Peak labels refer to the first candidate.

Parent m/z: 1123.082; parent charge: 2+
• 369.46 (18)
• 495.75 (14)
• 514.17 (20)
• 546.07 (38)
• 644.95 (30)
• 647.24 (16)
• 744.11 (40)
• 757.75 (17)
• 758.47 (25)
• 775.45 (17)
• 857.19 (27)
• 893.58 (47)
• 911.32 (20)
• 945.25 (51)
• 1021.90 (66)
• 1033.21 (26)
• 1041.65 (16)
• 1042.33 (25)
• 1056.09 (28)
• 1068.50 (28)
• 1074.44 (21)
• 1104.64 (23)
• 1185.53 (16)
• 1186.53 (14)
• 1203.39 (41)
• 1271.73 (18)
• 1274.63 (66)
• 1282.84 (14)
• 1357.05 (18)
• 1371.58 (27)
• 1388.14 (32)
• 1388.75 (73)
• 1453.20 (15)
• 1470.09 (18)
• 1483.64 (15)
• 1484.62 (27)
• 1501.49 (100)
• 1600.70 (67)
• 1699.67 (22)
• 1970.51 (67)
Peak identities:
mz,ion
546.07,b5
644.95,b6
647.24,y5
744.11,b7
775.45,y6
857.19,b8
945.25,y8
1021.90,y18²⁺
1042.33,b10
1074.44,y9
1203.39,y10
1274.63,y11
1371.58,y12-NH3
1388.75,y12
1483.64,y13-H2O
1484.62,y13-NH3
1501.49,y13
1600.70,y14
1699.67,y15
1970.51,b18
Shortlist:
1. SDIVMVVLNAEEGIQEQDKK (prob. 0.99)
Calculated mass: 2244.1308 Da; Matched intensity: 66%; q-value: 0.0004; Protein match: GTPase Der (der, A0A2T5ILJ8); Protein's organism: Trichococcus patagoniensis; Measured neutral mass: 2244.149 Da; Order not shown by the fragments: S1-D2, I3-M5, G13-I14, E16-D18

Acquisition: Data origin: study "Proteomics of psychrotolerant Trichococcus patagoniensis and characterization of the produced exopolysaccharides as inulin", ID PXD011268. Material from Trichococcus patagoniensis was analysed. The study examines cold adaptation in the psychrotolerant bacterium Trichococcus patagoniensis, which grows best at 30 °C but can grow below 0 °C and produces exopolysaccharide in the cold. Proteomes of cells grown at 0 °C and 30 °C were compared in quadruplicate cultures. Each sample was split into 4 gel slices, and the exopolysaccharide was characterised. Proteolytic enzyme: trypsin. Spectra were recorded on LTQ Orbitrap using CID fragmentation. Fragment m/z values are accurate only to about 0.5.